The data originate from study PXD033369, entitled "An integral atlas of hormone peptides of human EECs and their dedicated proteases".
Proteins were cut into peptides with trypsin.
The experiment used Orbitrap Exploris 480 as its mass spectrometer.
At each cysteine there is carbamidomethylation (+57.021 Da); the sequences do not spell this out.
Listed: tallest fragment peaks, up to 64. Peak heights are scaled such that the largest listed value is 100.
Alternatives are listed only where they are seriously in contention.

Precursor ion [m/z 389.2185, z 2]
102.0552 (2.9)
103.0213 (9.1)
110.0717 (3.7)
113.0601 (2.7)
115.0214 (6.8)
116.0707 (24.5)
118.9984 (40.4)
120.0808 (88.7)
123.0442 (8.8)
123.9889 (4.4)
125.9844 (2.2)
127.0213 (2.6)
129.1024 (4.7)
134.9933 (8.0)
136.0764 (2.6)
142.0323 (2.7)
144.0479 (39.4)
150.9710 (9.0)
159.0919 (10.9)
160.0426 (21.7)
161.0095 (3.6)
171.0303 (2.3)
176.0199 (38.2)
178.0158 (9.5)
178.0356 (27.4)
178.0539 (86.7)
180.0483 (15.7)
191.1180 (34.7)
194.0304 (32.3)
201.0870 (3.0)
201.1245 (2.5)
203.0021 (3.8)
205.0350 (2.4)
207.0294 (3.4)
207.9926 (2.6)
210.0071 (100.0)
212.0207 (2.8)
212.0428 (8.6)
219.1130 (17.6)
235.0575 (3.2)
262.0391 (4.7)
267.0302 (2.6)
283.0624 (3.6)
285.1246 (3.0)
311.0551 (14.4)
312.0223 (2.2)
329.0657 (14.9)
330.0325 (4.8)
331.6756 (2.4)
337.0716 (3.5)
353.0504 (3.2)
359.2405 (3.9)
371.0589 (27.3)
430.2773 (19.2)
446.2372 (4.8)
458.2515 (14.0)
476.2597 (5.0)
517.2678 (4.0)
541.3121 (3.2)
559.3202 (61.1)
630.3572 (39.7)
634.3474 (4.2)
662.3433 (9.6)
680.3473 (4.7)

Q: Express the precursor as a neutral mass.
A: It is 776.422 Da, since (m/z − 1.00728) × 2 gives that value.

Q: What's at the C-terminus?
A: That is leucine or isoleucine (L/I).

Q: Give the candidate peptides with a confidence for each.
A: {"FAEAARL": "probable"}

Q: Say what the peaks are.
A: 120.0808 [imm. F]; 559.3202 [y5]; 630.3572 [y6]; 191.1180 [a2]; 430.2773 [y4]; 219.1130 [b2]; 359.2405 [y3]; 541.3121 [y5-H2O]; 102.0552 [imm. E]

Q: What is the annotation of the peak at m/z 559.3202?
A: Ion y5 is the peak at m/z 559.3202: the last 5 residues (EAARL), charge 1+.

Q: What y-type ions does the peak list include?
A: y3, y4, y5 and y6.

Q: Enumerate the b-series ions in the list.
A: b2.